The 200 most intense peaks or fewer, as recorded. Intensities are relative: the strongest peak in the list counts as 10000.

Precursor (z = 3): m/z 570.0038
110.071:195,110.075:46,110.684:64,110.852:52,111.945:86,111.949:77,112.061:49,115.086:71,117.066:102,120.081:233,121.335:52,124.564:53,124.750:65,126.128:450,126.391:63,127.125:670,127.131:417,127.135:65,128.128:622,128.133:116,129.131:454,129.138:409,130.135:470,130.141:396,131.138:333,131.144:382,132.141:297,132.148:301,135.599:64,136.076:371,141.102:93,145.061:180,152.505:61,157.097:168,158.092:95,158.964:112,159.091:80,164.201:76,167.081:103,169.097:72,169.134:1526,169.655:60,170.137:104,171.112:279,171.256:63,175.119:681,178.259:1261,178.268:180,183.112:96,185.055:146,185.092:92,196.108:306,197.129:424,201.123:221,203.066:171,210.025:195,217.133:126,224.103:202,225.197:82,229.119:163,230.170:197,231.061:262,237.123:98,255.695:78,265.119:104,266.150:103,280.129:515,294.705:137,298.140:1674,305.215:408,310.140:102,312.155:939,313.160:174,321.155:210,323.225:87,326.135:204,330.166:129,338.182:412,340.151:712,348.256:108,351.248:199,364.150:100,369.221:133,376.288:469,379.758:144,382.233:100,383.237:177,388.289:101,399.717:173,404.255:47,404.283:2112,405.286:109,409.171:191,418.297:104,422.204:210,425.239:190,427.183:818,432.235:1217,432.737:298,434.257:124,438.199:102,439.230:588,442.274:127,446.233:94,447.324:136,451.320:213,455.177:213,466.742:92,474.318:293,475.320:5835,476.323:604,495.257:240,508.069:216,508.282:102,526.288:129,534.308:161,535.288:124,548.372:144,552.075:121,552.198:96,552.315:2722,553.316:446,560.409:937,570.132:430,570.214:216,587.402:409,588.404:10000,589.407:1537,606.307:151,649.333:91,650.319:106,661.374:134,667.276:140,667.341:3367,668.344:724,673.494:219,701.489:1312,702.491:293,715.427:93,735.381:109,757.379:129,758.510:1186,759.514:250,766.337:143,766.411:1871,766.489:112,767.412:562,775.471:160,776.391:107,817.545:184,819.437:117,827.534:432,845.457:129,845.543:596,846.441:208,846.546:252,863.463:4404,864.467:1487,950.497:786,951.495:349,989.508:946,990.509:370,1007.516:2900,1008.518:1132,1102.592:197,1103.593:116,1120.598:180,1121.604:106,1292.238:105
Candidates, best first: {"[TMTpro]-VALIGSPVDLTYR": "99%"}
Modified residues: a TMTpro tag on the N-terminus
Formula: C72[13C]7H131N17[15N]2O22
Mass error: +0.2 ppm
Species: Mus musculus
Fragment ions: 117.066 -> internal GS-28, 126.128 -> tag reporter, 127.125 -> tag reporter, 127.131 -> tag reporter, 127.135 -> tag reporter, 128.128 -> tag reporter, 128.133 -> tag reporter, 129.131 -> tag reporter, 129.138 -> tag reporter, 130.135 -> tag reporter, 130.141 -> tag reporter, 131.138 -> tag reporter, 131.144 -> tag reporter, 132.141 -> tag reporter, 132.148 -> tag reporter, 136.076 -> imm Y, 145.061 -> internal GS, 157.097 -> internal SP-28, 158.092 -> y1-17, 167.081 -> internal SP-18, 169.134 -> internal PV-28, 170.137 -> internal PV-28 isotope, 171.112 -> internal IG, 175.119 -> y1, 185.092 -> internal SP, 197.129 -> internal PV, 201.123 -> internal DL-28, 229.119 -> internal DL, 237.123 -> internal TY-28, 265.119 -> internal TY, 305.215 -> tag ion, 312.155 -> internal PVD, 313.160 -> internal PVD isotope, 321.155 -> y2-17, 330.166 -> internal DLT, 338.182 -> y2, 376.288 -> a1, 404.283 -> b1, 405.286 -> b1 isotope, 422.204 -> y3-17, 425.239 -> internal PVDL, 432.235 -> y7^2+, 432.737 -> y7^2+ isotope, 439.230 -> y3, 447.324 -> a2, 466.742 -> y8-18^2+, 475.320 -> b2, 476.323 -> b2 isotope, 495.257 -> y9-18^2+, 526.288 -> internal PVDLT, 534.308 -> y4-18, 535.288 -> y4-17, 552.315 -> y4, 553.316 -> y4 isotope, 560.409 -> a3, 588.404 -> b3, 589.407 -> b3 isotope, 649.333 -> y5-18, 650.319 -> y5-17, 667.341 -> y5, 668.344 -> y5 isotope, 673.494 -> a4, 701.489 -> b4, 702.491 -> b4 isotope, 758.510 -> b5, 759.514 -> b5 isotope, 766.411 -> y6, 767.412 -> y6 isotope, 817.545 -> a6, 827.534 -> b6-18, 845.457 -> y7-18, 845.543 -> b6, 846.441 -> y7-17, 846.546 -> b6 isotope, 863.463 -> y7, 864.467 -> y7 isotope, 950.497 -> y8, 951.495 -> y8 isotope, 989.508 -> y9-18, 990.509 -> y9-18 isotope, 1007.516 -> y9, 1008.518 -> y9 isotope, 1102.592 -> y10-18, 1103.593 -> y10-18 isotope, 1120.598 -> y10, 1121.604 -> y10 isotope

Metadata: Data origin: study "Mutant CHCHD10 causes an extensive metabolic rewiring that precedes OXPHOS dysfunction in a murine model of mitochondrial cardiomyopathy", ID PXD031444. Sample organism: Mus musculus. Sample conditions: material: heart. The protein sample was treated with trypsin for digestion. Measured on Orbitrap Fusion Lumos (HCD).